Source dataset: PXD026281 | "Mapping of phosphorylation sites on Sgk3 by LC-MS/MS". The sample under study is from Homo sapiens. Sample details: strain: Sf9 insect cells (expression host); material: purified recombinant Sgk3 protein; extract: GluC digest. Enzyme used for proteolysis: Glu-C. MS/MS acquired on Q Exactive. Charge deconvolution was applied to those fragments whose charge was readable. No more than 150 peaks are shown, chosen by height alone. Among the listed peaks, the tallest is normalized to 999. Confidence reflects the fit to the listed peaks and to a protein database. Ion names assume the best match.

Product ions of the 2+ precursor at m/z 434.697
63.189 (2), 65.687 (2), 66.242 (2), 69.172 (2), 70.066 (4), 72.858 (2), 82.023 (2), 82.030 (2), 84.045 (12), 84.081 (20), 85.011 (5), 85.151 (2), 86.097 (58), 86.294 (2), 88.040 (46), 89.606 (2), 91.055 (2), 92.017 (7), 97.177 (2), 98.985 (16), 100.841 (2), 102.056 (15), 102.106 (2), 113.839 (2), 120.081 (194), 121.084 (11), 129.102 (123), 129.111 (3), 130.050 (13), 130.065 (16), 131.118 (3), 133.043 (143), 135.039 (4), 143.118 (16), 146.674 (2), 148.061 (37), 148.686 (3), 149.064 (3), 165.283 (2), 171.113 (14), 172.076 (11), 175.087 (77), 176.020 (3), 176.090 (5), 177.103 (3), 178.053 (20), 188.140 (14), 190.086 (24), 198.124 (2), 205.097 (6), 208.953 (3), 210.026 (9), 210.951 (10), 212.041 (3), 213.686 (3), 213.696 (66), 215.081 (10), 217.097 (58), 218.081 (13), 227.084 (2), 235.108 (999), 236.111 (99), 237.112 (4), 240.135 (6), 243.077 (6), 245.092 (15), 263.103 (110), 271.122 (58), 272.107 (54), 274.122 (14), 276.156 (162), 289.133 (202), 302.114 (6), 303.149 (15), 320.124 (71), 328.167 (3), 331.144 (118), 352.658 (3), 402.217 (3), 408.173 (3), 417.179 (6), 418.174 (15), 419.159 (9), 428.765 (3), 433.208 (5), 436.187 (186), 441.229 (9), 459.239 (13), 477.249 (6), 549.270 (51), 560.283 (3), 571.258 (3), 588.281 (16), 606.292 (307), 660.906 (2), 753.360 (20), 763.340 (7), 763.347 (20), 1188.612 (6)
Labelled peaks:
m/z 148.061: y1 +E
m/z 276.156: y2 +K
m/z 549.270: y4 +LC[Carbamidomethyl]
m/z 606.292: y5 +G
m/z 753.360: y6 +F
m/z 263.103: b2 +DF
m/z 320.124: b3 +G
m/z 130.050: y1-H2O
m/z 418.174: y3-H2O
m/z 419.159: y3-NH3
m/z 588.281: y5-H2O
m/z 245.092: b2-H2O
m/z 302.114: b3-H2O
m/z 352.658: b6-NH3^2+
m/z 88.040: a1
m/z 235.108: a2
m/z 143.118: internal GL-CO
m/z 171.113: internal GL
m/z 177.103: internal FG-CO
m/z 205.097: internal FG
m/z 274.122: internal LC[Carbamidomethyl]
m/z 289.133: internal C[Carbamidomethyl]K
m/z 331.144: internal GLC[Carbamidomethyl]
m/z 402.217: internal LC[Carbamidomethyl]K
m/z 459.239: internal GLC[Carbamidomethyl]K
m/z 84.045: imm E-H2O
m/z 84.081: imm K-NH3
m/z 86.097: imm L/I
m/z 102.056: imm E
m/z 120.081: imm F
m/z 133.043: imm C(cam)
m/z 121.084: imm F M+1
m/z 149.064: y1 M+1
m/z 236.111: a2 M+1
m/z 237.112: a2 M+2
Sequence: DFGLC[Carbamidomethyl]KE, probability 99%
PTMs: carbamidomethylation on C5 | Elemental formula: C37H57N9O13S | Calculated mass: 867.3797 Da | Intensity explained: 75% | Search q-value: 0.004 | Precursor neutral mass: 867.379 Da